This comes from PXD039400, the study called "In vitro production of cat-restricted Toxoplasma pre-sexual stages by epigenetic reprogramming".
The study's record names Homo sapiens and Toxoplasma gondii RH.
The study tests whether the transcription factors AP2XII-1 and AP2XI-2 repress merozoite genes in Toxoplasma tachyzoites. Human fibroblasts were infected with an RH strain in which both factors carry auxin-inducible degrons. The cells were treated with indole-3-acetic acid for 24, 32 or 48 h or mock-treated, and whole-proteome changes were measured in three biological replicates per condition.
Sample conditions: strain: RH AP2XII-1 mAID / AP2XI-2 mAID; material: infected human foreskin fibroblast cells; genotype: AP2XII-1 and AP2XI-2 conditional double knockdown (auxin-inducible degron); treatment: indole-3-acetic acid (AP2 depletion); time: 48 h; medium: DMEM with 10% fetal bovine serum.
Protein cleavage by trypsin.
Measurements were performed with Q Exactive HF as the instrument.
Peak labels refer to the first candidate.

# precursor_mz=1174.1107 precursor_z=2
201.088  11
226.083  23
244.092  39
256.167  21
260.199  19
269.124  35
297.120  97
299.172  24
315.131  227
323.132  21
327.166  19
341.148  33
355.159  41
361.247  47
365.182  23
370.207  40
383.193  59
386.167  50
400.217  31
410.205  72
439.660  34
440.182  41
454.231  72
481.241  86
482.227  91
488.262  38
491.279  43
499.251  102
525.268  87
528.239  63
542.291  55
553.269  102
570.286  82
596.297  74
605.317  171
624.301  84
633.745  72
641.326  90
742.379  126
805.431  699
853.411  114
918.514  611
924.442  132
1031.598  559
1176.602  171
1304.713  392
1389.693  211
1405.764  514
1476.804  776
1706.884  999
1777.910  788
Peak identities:
m/z 260.199: y2 +IK
m/z 361.247: y3 +T
m/z 605.317: y5 +DE
m/z 805.431: y7 +SI
m/z 918.514: y8 +L
m/z 1031.598: y9 +L
m/z 1304.713: y11 +C(+57.02)I
m/z 1405.764: y12 +T
m/z 1476.804: y13 +A
m/z 1706.884: y15 +TE
m/z 1777.910: y16 +A
m/z 244.092: b2 +EN
m/z 315.131: b3 +A
m/z 499.251: b5 +LA
m/z 570.286: b6 +A
m/z 641.326: b7 +A
m/z 742.379: b8 +T
m/z 226.083: b2-H2O
m/z 297.120: b3-H2O
m/z 410.205: b4-H2O
m/z 481.241: b5-H2O
m/z 482.227: b5-NH3
m/z 553.269: b6-NH3
m/z 624.301: b7-NH3
m/z 853.411: b9-H2O
m/z 924.442: b10-H2O
m/z 542.291: a6
m/z 201.088: internal EA
m/z 256.167: internal ALA
m/z 299.172: internal NAL
m/z 370.207: internal NALA
First choice: ENALAAATEATC(+57.02)ILLSIDETIK
Match probability: 0.99
Modifications: carbamidomethylation on C12
Explained intensity: 86%
Source protein: T-complex protein 1 subunit eta (BN1205_054440, A0A125YFZ4)
Position in protein: 505-526
Species: Toxoplasma gondii
Stretches of unproven order: E1-N2, L4-A5, C12-I13, S16-I17, D18-E19, I21-K22